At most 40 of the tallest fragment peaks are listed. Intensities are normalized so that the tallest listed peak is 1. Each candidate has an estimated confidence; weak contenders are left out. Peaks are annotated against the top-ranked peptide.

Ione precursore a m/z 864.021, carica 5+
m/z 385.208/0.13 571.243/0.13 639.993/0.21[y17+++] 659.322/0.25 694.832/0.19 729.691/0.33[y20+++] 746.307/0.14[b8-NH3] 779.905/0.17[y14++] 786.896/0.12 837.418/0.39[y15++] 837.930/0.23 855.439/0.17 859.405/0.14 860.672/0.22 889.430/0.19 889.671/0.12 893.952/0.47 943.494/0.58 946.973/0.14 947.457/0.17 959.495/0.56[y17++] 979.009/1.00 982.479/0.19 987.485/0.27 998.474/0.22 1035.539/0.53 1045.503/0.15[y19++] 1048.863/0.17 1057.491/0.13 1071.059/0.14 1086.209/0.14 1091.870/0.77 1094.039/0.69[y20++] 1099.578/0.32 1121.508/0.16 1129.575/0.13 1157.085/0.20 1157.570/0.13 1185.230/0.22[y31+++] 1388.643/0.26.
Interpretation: SNTGGQAFPQCVFDHWQILPGDPFDNSSRPSQVVAETRK
P(correct): 0.60
Precursor neutral mass: 4315.069 Da

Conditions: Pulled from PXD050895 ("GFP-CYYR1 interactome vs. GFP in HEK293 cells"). In terms of species, the sample is from Homo sapiens. Sample conditions: strain: HEK293; material: cell lysate; extract: GFP-Trap affinity pull-down. The protease used was trypsin. Precursors were fragmented using HCD; instrument: Q Exactive HF-X.